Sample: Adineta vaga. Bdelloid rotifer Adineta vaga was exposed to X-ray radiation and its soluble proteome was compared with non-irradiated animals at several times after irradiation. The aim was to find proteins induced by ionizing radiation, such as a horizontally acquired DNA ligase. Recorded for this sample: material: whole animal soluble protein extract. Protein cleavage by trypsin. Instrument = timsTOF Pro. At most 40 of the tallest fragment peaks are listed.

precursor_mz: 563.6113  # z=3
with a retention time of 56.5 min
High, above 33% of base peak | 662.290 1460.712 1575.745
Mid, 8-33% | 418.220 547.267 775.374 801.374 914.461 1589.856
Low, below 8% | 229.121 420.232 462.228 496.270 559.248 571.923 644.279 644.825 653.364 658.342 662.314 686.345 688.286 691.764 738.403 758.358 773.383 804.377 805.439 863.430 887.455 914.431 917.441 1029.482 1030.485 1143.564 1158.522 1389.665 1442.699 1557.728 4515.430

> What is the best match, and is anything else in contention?
IDATRDELLDEWGR
ID confidence: 0.99

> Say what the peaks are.
229.121	b2
418.220	y3
547.267	y4
644.279	y5-H2O
644.825	y10++
662.290	y5
686.345	y11-H2O++
758.358	y6-NH3
773.383	a7
775.374	y6
801.374	b7
914.461	b8
1389.665	y11
1442.699	y12-H2O
1460.712	y12
1557.728	y13-H2O
1575.745	y13

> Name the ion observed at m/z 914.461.
The ion at m/z 914.461 is b8, corresponding to the first 8 residues (IDATRDEL), charge 1+.

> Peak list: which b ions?
b2, b7 and b8.

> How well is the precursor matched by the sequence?
We calculate m/z 563.6128, so the error is -2.7 ppm.

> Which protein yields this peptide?
methylenetetrahydrofolate reductase (NADPH) (VCS650_LOCUS34287, A0A815I3B1, Adineta steineri), residues 540 to 553; the same sequence is also encoded elsewhere (other genes: 5).